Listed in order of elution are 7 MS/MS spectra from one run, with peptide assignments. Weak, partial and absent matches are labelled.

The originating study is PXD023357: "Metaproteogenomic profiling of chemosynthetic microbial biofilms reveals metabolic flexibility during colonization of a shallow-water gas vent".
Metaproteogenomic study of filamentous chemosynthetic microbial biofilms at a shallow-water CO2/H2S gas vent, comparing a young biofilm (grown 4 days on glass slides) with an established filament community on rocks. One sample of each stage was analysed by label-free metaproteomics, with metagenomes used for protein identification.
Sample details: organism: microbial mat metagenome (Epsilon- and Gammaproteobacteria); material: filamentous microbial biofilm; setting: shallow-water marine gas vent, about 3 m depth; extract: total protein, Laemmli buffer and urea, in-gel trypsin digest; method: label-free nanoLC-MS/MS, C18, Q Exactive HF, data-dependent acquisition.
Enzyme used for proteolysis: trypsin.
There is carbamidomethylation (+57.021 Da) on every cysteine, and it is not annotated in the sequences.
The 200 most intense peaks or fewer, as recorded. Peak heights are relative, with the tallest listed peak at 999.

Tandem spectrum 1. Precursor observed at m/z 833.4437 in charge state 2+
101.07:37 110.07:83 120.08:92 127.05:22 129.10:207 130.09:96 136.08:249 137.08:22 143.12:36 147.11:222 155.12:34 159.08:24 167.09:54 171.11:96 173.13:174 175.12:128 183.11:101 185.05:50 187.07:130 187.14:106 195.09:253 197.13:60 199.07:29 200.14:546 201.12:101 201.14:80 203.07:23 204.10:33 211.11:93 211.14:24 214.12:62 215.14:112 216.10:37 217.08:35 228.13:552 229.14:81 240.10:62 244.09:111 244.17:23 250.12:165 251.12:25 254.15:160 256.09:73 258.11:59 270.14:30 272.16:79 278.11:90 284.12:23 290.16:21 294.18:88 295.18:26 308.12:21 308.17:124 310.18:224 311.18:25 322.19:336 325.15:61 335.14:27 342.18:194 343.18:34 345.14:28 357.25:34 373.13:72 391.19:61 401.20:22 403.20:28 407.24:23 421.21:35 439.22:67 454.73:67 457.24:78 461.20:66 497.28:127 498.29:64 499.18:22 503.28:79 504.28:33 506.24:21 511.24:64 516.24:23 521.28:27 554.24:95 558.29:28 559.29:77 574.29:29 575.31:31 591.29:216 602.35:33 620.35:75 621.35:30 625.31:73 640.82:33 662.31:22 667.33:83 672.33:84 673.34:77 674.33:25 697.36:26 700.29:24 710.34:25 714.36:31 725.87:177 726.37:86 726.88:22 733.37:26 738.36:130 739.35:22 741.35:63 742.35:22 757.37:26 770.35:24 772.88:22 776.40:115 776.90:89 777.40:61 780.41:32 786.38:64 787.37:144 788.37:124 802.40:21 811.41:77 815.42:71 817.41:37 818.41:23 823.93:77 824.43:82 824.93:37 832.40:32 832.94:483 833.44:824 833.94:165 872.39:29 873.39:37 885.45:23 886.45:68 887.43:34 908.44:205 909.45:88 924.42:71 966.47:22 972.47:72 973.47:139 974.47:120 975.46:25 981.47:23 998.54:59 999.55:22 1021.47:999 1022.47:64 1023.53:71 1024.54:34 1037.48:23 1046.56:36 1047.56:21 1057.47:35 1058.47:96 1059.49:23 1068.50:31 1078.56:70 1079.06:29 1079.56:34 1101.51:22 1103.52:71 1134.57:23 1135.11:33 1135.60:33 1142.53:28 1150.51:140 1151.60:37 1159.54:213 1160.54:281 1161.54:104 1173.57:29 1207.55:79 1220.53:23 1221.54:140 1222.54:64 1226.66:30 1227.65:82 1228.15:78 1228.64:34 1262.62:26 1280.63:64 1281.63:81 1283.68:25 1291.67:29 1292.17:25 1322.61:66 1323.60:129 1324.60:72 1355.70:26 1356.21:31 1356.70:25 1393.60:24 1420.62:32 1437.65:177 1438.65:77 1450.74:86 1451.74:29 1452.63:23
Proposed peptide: LTGLEQDKIISEYR picked at isotope +1, probability 0.85
Modifications: none; Elemental formula: C73H121N19O25; Stretches of unproven order: S11-Y13
Peak assignments: immonium Q 101.07, immonium Y 136.08, immonium Y iso1 137.08, y1 175.12, a2 187.14, b2-H2O 197.13, b2 215.14, a3 244.17, b3-H2O 254.15, b3 272.16, y8-H2O²⁺ 503.28, y4 554.24, b6-NH3 625.31, y10²⁺ 640.82, y5 667.33, y11²⁺ 697.36, y12²⁺ 725.87, y12²⁺ iso1 726.37, y12²⁺ iso2 726.88, b7-H2O 739.35, b7 757.37, y13²⁺ 776.40, y13²⁺ iso1 776.90, y13²⁺ iso2 777.40, y6 780.41, precursor-H2O²⁺ 823.93, precursor-H2O²⁺ iso1 824.43, precursor-H2O²⁺ iso2 824.93, precursor²⁺ 832.94, precursor²⁺ iso1 833.44, precursor²⁺ iso2 833.94, b8 885.45, b9 998.54, b9 iso1 999.55, y8 1023.53, y8 iso1 1024.54, y9-NH3 1134.57, y9 1151.60, y10-H2O 1262.62, y10 1280.63, y10 iso1 1281.63, y12 1450.74, y12 iso1 1451.74

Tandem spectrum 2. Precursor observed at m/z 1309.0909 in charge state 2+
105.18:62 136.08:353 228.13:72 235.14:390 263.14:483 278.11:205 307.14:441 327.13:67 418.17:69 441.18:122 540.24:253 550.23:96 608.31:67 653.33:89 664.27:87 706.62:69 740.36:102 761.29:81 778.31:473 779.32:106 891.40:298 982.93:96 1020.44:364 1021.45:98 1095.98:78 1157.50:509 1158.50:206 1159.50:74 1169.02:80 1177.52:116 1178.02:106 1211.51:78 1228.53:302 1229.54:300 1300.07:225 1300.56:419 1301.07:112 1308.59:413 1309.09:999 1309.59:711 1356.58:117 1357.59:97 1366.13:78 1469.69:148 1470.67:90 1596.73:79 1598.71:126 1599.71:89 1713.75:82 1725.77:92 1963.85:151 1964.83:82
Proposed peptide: VYYNLSYDELQAHEINNNECK picked at isotope +1, probability 0.99
Modifications: only the fixed ones; Elemental formula: C113H166N30O40S; Stretches of unproven order: V1-Y2, N18-E19, C20-K21
Peak assignments: immonium Y 136.08, NL internal 228.13, a2 235.14, b2 263.14, YN internal 278.11, y2 307.14, YY internal 327.13, y3-H2O 418.17, YYN internal 441.18, b4 540.24, y4 550.23, b5 653.33, y5 664.27, b6 740.36, y6-NH3 761.29, y6 778.31, y6 iso1 779.32, y7 891.40, y8 1020.44, y8 iso1 1021.45, y18²⁺ 1095.98, y9 1157.50, y9 iso1 1158.50, y9 iso2 1159.50, y19-NH3²⁺ 1169.02, y19²⁺ 1177.52, y19²⁺ iso1 1178.02, y10-NH3 1211.51, y10 1228.53, y10 iso1 1229.54, precursor-NH3²⁺ 1300.07, y11 1356.58, y11 iso1 1357.59, y12 1469.69, b13 1596.73, y13 1598.71, y13 iso1 1599.71, y14 1713.75, b14 1725.77, y16 1963.85

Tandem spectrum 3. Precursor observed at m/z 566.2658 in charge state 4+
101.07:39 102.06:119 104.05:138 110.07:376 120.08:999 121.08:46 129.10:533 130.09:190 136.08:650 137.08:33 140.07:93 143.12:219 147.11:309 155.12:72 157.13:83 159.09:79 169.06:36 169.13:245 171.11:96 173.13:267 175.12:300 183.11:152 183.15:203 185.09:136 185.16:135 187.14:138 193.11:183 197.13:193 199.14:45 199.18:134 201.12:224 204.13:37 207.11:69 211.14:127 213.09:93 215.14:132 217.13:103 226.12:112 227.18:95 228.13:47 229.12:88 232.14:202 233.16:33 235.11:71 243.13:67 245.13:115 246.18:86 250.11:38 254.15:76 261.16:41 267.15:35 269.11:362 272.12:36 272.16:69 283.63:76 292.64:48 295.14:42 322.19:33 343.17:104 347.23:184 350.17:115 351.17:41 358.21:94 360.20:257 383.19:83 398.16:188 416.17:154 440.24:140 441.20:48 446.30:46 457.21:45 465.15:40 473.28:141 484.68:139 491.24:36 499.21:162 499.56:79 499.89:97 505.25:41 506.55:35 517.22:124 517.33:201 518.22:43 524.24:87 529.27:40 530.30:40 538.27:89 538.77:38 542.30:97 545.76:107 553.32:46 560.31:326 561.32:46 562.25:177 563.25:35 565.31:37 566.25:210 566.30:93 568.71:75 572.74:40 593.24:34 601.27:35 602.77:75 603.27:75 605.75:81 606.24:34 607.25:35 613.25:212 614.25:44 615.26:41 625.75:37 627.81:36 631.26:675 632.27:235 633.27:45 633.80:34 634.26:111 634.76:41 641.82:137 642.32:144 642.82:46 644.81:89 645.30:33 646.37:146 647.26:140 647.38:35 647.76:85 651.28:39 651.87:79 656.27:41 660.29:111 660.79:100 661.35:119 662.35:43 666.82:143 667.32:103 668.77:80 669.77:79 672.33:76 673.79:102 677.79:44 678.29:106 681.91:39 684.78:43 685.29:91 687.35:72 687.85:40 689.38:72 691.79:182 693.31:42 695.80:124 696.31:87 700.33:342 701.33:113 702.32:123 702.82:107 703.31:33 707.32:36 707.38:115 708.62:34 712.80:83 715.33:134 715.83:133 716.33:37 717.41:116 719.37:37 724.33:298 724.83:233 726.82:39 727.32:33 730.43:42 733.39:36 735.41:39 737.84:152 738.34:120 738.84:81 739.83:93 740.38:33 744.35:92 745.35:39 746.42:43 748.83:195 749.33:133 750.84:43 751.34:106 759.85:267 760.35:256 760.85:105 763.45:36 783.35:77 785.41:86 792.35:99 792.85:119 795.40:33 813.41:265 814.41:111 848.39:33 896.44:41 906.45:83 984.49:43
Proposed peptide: HMFTNLADIETAYAEAVTVK plus a calcium ion in place of two protons (+37.947 Da), site not determined, probability 0.90
Peak assignments: immonium E 102.06, immonium M 104.05, immonium H 110.07, immonium F 120.08, immonium F iso1 121.08, y1-H2O 129.10, y1-NH3 130.09, immonium Y 136.08, immonium Y iso1 137.08, AV-CO internal 143.12, y1 147.11, AV internal 171.11, VT-CO internal 173.13, VT-H2O internal 183.11, VT internal 201.12, AY-CO internal 207.11, y4-NH3²⁺ 215.14, NL internal 228.13, DI internal 229.12, AY internal 235.11, y2 246.18, b4-H2O²⁺ 250.11, AVT-H2O internal 254.15, b2 269.11, AEA internal 272.12, AVT internal 272.16, y3 347.23, b3-H2O 398.16, b3 416.17, y4 446.30, b4-H2O 499.21, b4 517.22, y5 517.33, b4 iso1 518.22, y11-H2O²⁺ 601.27, a5 603.27, b10²⁺ 605.75, b10²⁺ iso1 606.24, b5-H2O 613.25, b5 631.26, b5 iso1 632.27, b5 iso2 633.27, y6 646.37, b11-H2O²⁺ 647.26, y6 iso1 647.38, b11-H2O²⁺ iso1 647.76, b11²⁺ 656.27, y12²⁺ 666.82, y12²⁺ iso1 667.32, b12²⁺ 691.79, y13-H2O²⁺ 715.33, y13-H2O²⁺ iso1 715.83, y13-H2O²⁺ iso2 716.33, y7 717.41, y13²⁺ 724.33, y13²⁺ iso1 724.83, b6 744.35, b6 iso1 745.35, y14-H2O²⁺ 750.84, y14-NH3²⁺ 751.34, y14²⁺ 759.85, y14²⁺ iso1 760.35, y14²⁺ iso2 760.85

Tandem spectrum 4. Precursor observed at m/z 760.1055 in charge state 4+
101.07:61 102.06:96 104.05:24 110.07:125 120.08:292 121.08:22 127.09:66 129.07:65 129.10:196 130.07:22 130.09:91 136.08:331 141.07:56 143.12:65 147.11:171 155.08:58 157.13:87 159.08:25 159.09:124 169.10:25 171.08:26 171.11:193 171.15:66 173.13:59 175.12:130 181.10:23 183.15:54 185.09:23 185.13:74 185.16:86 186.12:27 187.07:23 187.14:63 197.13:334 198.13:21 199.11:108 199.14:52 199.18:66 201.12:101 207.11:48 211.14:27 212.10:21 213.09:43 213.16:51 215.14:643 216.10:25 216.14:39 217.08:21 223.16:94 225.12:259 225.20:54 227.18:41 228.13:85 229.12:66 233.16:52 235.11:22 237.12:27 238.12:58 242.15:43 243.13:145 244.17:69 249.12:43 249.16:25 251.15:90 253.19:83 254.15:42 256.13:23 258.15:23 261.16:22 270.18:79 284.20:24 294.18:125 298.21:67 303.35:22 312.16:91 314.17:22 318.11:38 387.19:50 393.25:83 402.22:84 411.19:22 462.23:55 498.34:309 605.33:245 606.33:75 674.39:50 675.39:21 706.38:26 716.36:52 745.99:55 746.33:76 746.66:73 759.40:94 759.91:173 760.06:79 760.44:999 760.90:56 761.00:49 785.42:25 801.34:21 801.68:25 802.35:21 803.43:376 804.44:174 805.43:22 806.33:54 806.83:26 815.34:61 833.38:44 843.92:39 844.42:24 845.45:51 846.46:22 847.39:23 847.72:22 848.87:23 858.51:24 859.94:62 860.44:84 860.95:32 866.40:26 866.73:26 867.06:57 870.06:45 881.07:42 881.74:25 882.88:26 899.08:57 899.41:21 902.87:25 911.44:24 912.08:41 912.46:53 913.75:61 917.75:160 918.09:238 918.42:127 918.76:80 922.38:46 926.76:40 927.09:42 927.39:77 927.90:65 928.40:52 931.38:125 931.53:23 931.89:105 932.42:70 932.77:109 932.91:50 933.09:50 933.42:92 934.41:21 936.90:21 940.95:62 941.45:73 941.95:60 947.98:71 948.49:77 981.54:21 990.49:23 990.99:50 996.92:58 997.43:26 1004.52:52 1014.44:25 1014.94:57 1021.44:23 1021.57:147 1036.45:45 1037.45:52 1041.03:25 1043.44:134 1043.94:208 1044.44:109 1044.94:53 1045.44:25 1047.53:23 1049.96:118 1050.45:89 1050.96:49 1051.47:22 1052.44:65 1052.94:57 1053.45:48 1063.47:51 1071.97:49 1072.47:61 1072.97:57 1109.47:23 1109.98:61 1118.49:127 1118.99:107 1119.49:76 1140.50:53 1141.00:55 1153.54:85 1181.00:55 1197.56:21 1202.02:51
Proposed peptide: ELGPTFIHAYTSCNIEYSIPTPDVFK with a calcium ion in place of two protons (+37.947 Da) (unlocalised), probability 0.40
Peak assignments: a1 102.06, immonium H 110.07, immonium F 120.08, immonium F iso1 121.08, y1-H2O 129.10, y1-NH3 130.09, immonium Y 136.08, y1 147.11, y3²⁺ 197.13, a2 215.14, a2 iso1 216.14, b2-H2O 225.12, GPT-H2O internal 238.12, b2 243.13, GPT internal 256.13, y2 294.18, PDV internal 312.16, y3 393.25, y7²⁺ 402.22, PTPD internal 411.19, y5 605.33, y5 iso1 606.33, y6 706.38, y7-H2O 785.42, y7 803.43, y7 iso1 804.44, y7 iso2 805.43, y21³⁺ 847.39, y21³⁺ iso1 847.72, y22³⁺ 881.07, b16-H2O²⁺ 927.39, b16-H2O²⁺ iso1 927.90, b16-H2O²⁺ iso2 928.40, y24³⁺ 932.42, b9-H2O 948.49, y17²⁺ 1036.45, b18-H2O²⁺ 1052.44, b18-H2O²⁺ iso1 1052.94, y18-NH3²⁺ 1063.47, y18²⁺ 1071.97, y18²⁺ iso1 1072.47, y18²⁺ iso2 1072.97, b19-NH3²⁺ 1109.47, y19²⁺ 1140.50, y19²⁺ iso1 1141.00

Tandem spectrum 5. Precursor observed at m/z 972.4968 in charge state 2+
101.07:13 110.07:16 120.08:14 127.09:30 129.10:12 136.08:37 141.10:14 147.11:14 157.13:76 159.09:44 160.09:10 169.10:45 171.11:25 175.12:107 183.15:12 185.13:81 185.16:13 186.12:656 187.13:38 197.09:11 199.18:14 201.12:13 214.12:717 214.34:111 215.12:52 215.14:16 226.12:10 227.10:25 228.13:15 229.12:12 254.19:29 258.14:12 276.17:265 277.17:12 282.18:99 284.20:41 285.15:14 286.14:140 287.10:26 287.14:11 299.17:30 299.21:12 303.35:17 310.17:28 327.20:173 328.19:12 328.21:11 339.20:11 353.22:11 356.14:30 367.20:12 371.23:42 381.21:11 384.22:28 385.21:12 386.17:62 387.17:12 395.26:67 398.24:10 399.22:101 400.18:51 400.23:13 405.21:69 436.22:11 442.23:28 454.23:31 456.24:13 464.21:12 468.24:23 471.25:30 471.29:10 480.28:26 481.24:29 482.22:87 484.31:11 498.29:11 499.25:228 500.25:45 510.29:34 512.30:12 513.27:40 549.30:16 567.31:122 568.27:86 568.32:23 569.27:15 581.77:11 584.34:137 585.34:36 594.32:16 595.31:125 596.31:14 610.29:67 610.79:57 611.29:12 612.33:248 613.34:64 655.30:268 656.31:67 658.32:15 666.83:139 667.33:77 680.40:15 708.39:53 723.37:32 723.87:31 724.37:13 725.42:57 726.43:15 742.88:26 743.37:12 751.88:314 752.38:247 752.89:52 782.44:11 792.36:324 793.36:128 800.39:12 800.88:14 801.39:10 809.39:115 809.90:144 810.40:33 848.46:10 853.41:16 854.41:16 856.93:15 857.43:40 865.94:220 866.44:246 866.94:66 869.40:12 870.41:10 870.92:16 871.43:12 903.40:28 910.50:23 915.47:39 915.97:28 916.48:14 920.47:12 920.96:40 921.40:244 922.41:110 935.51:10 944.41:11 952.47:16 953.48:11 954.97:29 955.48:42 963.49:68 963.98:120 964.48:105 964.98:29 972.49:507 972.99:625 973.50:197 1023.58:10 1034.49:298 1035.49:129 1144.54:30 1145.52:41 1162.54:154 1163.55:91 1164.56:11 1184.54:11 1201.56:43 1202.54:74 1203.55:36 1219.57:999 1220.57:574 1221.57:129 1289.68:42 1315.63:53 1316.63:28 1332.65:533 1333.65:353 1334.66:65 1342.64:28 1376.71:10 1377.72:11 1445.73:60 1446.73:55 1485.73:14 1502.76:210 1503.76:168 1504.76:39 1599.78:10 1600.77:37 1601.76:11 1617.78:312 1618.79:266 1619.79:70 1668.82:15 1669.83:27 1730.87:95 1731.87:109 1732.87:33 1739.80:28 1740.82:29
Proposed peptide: no peptide assigned

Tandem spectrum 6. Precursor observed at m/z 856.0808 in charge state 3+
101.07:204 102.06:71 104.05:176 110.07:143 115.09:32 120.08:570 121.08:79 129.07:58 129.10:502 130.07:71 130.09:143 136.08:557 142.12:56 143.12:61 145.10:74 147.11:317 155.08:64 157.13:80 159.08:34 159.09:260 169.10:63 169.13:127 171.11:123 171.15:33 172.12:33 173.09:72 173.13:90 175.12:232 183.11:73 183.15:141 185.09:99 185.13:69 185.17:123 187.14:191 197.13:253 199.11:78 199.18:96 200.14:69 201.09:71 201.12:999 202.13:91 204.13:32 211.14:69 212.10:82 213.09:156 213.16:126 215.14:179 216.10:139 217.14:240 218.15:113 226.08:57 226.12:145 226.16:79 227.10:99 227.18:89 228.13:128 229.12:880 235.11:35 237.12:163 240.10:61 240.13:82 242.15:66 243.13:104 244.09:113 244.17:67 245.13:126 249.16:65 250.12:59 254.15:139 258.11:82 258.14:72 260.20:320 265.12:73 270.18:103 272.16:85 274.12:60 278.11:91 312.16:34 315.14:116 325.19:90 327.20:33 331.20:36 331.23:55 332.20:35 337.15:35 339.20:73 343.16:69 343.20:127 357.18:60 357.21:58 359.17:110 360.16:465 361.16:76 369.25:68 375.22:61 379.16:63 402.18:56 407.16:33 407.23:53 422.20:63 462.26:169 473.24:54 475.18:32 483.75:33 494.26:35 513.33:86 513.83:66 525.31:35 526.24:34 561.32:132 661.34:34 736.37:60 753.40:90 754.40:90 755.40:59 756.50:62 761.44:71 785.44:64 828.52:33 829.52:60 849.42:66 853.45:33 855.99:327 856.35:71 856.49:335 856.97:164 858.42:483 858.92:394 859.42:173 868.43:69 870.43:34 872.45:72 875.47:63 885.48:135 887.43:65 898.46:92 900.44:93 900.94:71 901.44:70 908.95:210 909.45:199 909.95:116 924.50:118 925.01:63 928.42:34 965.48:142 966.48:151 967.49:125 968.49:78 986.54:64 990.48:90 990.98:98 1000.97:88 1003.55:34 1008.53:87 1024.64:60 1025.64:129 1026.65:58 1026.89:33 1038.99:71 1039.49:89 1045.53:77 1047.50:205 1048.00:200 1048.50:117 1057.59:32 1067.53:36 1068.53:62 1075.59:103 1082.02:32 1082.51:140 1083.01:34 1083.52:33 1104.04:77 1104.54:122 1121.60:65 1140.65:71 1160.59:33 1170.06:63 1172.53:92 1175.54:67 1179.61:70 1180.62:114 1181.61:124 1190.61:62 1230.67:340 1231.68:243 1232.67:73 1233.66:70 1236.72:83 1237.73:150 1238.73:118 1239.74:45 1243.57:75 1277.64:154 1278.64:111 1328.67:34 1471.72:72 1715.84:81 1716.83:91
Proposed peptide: no confident match

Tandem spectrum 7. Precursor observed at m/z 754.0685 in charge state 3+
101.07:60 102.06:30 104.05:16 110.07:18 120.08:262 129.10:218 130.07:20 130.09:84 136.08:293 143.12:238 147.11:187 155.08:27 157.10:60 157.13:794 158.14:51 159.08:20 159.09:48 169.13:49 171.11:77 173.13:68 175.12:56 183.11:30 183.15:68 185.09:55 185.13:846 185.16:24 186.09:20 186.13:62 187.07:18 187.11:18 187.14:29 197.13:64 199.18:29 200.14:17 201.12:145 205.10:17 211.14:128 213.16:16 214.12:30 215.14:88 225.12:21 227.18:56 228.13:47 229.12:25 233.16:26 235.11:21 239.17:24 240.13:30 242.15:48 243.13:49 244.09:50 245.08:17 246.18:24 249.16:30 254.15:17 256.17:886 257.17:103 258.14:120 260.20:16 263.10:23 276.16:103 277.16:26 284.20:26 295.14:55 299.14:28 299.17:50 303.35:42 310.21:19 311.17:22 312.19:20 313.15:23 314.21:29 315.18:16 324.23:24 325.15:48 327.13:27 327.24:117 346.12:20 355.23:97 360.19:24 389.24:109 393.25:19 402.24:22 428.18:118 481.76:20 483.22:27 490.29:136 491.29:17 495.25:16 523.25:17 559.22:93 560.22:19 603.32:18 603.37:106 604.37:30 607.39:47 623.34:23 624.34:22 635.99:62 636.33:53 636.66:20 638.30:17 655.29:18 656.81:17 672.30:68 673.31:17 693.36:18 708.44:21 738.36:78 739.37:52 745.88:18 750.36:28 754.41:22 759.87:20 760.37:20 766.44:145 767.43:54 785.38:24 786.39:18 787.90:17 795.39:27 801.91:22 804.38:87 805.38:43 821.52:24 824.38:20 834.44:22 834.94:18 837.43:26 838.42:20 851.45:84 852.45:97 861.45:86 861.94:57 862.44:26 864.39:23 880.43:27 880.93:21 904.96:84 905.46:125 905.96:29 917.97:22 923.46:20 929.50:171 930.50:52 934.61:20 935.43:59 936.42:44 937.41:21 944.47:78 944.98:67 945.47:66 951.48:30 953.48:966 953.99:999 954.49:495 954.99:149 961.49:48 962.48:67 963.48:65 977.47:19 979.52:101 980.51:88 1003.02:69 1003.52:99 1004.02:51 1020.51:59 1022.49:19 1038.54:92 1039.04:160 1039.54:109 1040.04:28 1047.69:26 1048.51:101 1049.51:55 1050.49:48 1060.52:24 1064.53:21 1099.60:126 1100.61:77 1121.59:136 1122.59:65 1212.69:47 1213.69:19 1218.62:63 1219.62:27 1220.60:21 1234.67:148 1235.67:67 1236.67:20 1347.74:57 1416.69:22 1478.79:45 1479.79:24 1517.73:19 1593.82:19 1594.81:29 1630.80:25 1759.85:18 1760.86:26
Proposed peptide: AIAVPSQDMILGLYYLTLEK, carrying a sodium ion in place of a proton (+21.982 Da) at an undetermined site, probability 0.90
Peak assignments: immonium Q 101.07, immonium E 102.06, immonium M 104.05, y1-H2O 129.10, y2-NH3²⁺ 130.07, y1-NH3 130.09, immonium Y 136.08, AV-CO internal 143.12, y1 147.11, PS-CO internal 157.10, a2 157.13, a2 iso1 158.14, VP-CO internal 169.13, AV internal 171.11, PS internal 185.09, b2 185.13, b2 iso1 186.13, LT-CO internal 187.14, VP internal 197.13, IL-CO internal 199.18, LT internal 215.14, LE-H2O internal 225.12, IL internal 227.18, LE internal 243.13, LY-CO internal 249.16, b3 256.17, b3 iso1 257.17, y2-H2O 258.14, y2 276.16, LY internal 277.16, IAV internal 284.20, PSQ-H2O internal 295.14, YY-CO internal 299.14, PSQ internal 313.15, YY internal 327.13, a4 327.24, b4 355.23, y3 389.24, y4 490.29, YLTL internal 491.29, y5 603.37, y5 iso1 604.37, y6 766.44, y6 iso1 767.43, b8 804.38, b8 iso1 805.38, y14²⁺ 861.45, y15²⁺ 904.96, y15²⁺ iso1 905.46, y15²⁺ iso2 905.96, y7 929.50, y7 iso1 930.50, b9 935.43, y16-H2O²⁺ 944.47, y16-H2O²⁺ iso1 944.98, y16-H2O²⁺ iso2 945.47, y16²⁺ 953.48, y16²⁺ iso1 953.99, y16²⁺ iso2 954.49, y16²⁺ iso3 954.99, y17²⁺ 1003.02, y17²⁺ iso1 1003.52, y17²⁺ iso2 1004.02, a10 1020.51, y18²⁺ 1038.54, y18²⁺ iso1 1039.04, y18²⁺ iso2 1039.54, y18²⁺ iso3 1040.04, b10 1048.51, b10 iso1 1049.51, y9 1099.60, y9 iso1 1100.61, y10 1212.69, y10 iso1 1213.69, b12 1218.62, b12 iso1 1219.62, y13 1593.82